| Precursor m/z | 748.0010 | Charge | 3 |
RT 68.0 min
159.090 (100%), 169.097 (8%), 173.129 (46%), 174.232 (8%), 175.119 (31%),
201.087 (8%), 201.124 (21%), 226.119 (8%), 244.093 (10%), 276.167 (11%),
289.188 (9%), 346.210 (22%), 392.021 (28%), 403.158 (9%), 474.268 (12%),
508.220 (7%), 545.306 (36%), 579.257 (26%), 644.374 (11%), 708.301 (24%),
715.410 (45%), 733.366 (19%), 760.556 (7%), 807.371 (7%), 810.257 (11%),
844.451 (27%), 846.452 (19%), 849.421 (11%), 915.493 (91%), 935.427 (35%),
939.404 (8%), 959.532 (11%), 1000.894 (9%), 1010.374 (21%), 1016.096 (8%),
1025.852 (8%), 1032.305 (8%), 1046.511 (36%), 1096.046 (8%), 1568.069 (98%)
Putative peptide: TVC(cam)GGGAMEM(ox)WMAEAVAQGAAK
Match probability: 50%
Alternatives: TVC(cam)GGGAM(ox)EMWMAEAVAQGAAK (prob. 40%)
From protein: T-complex protein 1 subunit beta (G4VQK1)
Protein positions: 358-379
Organism: Schistosoma mansoni
What each peak is, assuming the first: 159.090 (imm W), 915.493 (y10), 173.129 (a2), 715.410 (y8), 545.306 (y6), 844.451 (y9), 346.210 (y4), 201.124 (b2), 1010.374 (b10), 474.268 (y5), 644.374 (y7), 289.188 (y3), 201.087 (internal AE)

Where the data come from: The sample was prepared from Schistosoma mansoni. Experimental condition: material: esophageal fragment; time: adult, 45 days after mouse infection. Cleaved with trypsin.